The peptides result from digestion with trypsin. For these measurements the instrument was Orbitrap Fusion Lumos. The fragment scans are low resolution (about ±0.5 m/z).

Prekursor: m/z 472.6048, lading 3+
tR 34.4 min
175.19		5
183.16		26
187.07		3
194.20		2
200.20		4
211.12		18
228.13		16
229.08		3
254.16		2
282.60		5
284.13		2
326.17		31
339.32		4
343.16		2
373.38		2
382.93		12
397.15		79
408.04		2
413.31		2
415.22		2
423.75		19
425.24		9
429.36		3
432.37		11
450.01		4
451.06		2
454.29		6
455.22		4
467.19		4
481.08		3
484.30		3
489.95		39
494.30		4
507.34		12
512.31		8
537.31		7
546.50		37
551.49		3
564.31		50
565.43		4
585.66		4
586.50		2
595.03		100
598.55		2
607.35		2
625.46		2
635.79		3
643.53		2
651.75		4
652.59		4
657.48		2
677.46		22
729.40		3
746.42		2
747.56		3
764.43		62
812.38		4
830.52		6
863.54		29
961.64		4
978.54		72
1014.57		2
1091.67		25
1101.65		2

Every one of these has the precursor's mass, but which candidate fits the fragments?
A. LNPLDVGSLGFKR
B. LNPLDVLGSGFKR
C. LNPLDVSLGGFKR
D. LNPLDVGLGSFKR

Candidate C.

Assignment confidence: 99%
Matched peaks:
* 595.03 = y11(2+)
* 397.15 = y11(3+)
* 978.54 = y9
* 764.43 = y7
* 564.31 = y5
* 489.95 = y9(2+)
* 546.50 = y10(2+)
* 863.54 = y8
* 1091.67 = y10
* 677.46 = y6
* 423.75 = y8-NH3(2+) or y8-H2O(2+)
* 211.12 = b2-NH3
* 228.13 = b2
* 382.93 = y7(2+)
* 507.34 = y4
* 432.37 = y8(2+) or y3-H2O
* 175.19 = y1
* 200.20 = a2
* 339.32 = y6(2+)
* 565.43 = y5 13C
* 254.16 = y4(2+)
* 746.42 = y7-H2O